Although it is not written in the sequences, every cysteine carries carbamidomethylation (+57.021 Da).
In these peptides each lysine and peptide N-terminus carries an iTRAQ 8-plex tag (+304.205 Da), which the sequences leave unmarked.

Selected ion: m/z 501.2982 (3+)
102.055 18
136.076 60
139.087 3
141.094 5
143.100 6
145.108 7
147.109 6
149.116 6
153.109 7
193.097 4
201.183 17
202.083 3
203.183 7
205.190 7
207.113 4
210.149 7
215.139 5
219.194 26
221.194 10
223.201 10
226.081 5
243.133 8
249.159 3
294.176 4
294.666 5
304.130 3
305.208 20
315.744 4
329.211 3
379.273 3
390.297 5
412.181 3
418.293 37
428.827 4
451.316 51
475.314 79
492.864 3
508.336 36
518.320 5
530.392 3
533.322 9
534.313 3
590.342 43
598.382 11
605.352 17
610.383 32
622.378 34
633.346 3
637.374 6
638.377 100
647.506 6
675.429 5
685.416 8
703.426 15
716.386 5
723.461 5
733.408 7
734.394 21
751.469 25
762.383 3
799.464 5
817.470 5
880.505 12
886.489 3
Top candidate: LGYLENGK [very strong]
Modifications: only the fixed ones
Error: -2.2 ppm
Explained intensity: 65%
Bonds covered: 7 of 7
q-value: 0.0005
Protein match: Phosphoadenosine phosphosulphate reductase domain-containing protein (PHATR_25956, B5Y5U1)
Residues: 102-109
Fragment ions:
102.055 18 imm. E
136.076 60 imm. Y
139.087 3 none
141.094 5 none
143.100 6 none
145.108 7 none
147.109 6 none
149.116 6 none
153.109 7 none
193.097 4 none
201.183 17 none
202.083 3 none
203.183 7 none
205.190 7 none
207.113 4 none
210.149 7 none
215.139 5 internal LE-CO
219.194 26 none
221.194 10 none
223.201 10 none
226.081 5 none
243.133 8 internal LE
249.159 3 none
294.176 4 none
294.666 5 none
304.130 3 none
305.208 20 whole tag
315.744 4 none
329.211 3 none
379.273 3 none
390.297 5 a1
412.181 3 none
418.293 37 b1
428.827 4 none
451.316 51 y1
475.314 79 b2
492.864 3 none
508.336 36 y2
518.320 5 none
530.392 3 none
533.322 9 none
534.313 3 none
590.342 43 none
598.382 11 none
605.352 17 y3-NH3
610.383 32 a3
622.378 34 y3
633.346 3 none
637.374 6 none
638.377 100 b3
647.506 6 none
675.429 5 none
685.416 8 none
703.426 15 none
716.386 5 none
723.461 5 a4
733.408 7 y4-H2O
734.394 21 y4-NH3
751.469 25 b4
762.383 3 none
799.464 5 none
817.470 5 none
880.505 12 b5
886.489 3 none

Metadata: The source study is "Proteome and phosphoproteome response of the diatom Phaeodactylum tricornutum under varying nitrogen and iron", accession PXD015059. Taxon: Phaeodactylum tricornutum. Experimental condition: material: cells. Proteolysis: trypsin. Acquisition was done on LTQ Orbitrap Velos.